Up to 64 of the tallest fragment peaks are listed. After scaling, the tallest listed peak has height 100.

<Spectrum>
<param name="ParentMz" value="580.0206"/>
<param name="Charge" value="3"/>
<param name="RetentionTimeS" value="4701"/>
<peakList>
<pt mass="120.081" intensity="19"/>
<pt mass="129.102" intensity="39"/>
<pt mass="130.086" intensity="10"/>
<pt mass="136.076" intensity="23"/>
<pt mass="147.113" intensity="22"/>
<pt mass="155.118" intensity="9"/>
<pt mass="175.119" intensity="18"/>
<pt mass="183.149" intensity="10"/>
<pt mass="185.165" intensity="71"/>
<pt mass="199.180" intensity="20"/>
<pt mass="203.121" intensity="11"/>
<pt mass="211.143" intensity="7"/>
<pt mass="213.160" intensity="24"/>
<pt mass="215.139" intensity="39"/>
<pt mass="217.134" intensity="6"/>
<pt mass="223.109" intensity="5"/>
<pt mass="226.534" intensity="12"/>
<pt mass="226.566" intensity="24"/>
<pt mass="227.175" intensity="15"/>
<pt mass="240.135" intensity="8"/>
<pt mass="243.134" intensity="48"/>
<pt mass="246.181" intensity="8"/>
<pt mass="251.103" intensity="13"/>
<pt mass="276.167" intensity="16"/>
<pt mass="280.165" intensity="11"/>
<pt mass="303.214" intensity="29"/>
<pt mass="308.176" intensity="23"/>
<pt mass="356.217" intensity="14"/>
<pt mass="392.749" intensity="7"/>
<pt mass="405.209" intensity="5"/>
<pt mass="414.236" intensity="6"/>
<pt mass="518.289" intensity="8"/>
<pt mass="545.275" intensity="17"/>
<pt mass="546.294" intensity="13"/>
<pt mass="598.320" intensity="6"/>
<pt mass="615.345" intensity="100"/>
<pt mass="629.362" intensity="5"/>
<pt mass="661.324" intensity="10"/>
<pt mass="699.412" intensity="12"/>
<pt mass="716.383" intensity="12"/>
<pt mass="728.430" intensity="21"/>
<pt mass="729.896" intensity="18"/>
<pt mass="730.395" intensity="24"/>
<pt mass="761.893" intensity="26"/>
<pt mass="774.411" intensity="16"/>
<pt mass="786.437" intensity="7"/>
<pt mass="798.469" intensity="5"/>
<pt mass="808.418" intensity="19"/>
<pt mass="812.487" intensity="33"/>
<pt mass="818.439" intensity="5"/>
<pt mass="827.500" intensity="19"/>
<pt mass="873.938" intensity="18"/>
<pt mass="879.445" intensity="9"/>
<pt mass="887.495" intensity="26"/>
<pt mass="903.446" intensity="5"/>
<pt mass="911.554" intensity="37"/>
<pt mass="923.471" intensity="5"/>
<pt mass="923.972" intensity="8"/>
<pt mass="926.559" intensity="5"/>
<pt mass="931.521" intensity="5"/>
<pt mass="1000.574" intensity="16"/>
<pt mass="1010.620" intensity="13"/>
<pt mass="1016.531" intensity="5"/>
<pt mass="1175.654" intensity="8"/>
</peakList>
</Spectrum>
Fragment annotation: 175.12 y1; 276.17 y2; 308.18 y5^2+; 405.21 y3; 518.29 y4; 598.32 y5-NH3; 615.35 y5; 728.43 y6; 812.49 b8; 827.50 y7; 911.55 b9; 926.56 y8; 1010.62 b10
Best hit: IGTKIEGIVVLPLETR
Posterior probability: 99%
Modifications: none
Elemental formula: C79H140N20O23
Mass error: -0.0 ppm
Explained intensity: 27%
Backbone bonds with an ion: 8 of 15
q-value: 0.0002
Protein match: Nucleoside-diphosphate sugar epimerase (Ferpe_1332, H9UD16)
Protein's organism: Fervidobacterium pennivorans
Precursor neutral mass: 1737.040 Da
Order not fixed by the main ion series: I1-I8

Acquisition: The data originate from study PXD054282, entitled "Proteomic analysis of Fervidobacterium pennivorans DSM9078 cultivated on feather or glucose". The analysed material came from Fervidobacterium pennivorans DSM 9078. Sample conditions: strain: DSM 9078; genome: CP003260. Cleaved with trypsin. Instrument = Orbitrap Exploris 480.